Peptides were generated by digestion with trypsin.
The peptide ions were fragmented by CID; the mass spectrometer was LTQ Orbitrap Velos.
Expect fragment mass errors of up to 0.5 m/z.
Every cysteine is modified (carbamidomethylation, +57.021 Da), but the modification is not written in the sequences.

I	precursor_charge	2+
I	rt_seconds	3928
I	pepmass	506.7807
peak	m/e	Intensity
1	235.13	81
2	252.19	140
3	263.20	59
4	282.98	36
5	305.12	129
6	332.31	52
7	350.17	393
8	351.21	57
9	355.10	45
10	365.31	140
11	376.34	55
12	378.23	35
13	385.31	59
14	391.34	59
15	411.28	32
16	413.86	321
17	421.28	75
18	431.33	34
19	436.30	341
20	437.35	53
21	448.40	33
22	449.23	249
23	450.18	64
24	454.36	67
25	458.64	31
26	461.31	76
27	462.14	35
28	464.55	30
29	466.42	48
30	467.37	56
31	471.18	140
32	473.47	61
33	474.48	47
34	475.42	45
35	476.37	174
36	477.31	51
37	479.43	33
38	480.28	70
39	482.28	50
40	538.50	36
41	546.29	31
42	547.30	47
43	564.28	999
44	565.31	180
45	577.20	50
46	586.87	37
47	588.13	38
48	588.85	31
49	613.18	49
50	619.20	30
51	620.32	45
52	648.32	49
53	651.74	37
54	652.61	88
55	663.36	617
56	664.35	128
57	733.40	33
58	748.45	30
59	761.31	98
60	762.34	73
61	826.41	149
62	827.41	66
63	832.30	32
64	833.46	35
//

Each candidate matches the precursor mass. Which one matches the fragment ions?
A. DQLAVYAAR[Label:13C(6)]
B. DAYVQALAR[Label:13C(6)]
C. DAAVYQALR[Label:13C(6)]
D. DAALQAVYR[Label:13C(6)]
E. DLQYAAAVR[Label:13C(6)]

Answer: B (DAYVQALAR[Label:13C(6)]). Matching b and y ions: 5 for A, 15 for B, 7 for C, 5 for D and 4 for E.

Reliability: almost certain
Explained peaks:
y2-NH3	235.13
y2	252.19
b3	350.17
b3 isotope	351.21
y3	365.31
y7++	413.86
y4	436.30
y4 isotope	437.35
b4	449.23
b4 isotope	450.18
y5-NH3	547.30
y5	564.28
y5 isotope	565.31
b5	577.20
a6	620.32
b6	648.32
y6	663.36
y6 isotope	664.35
a7	733.40
b7	761.31
y7	826.41
y7 isotope	827.41